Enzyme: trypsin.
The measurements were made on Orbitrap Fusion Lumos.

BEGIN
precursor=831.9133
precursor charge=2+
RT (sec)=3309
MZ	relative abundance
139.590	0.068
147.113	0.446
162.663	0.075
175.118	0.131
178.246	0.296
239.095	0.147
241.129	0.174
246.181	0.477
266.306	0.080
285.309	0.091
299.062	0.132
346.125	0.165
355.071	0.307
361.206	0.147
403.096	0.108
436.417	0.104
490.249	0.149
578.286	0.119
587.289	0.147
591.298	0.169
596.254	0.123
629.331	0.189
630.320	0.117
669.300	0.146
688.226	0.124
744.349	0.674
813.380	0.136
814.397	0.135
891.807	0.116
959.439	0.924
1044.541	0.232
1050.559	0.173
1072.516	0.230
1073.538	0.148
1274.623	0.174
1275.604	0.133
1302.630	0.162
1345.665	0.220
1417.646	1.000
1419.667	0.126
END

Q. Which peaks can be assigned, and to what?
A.
y1 +K 147.113
y2 +V 246.181
y3 +D 361.206
y4 +E 490.249
y5 +T 591.298
b5 629.331
b6 +D 744.349
b8 +SQ 959.439
b9 +L 1072.516
b10++ +T 587.289
b11 +E 1302.630
b12 +D 1417.646
b2-NH3 241.129
b7-H2O 813.380
b10-H2O++ 578.286
a11 1274.623
TED internal 346.125

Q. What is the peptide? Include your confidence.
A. TRLEEDSQLTEDVK (prob. 99%)

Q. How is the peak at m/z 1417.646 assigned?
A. The peak at m/z 1417.646 is assigned to b12, which represents the first 12 residues (TRLEEDSQLTED), charge 1+.

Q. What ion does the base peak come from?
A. m/z 1417.646 is b12: the first 12 residues (TRLEEDSQLTED), charge 1+.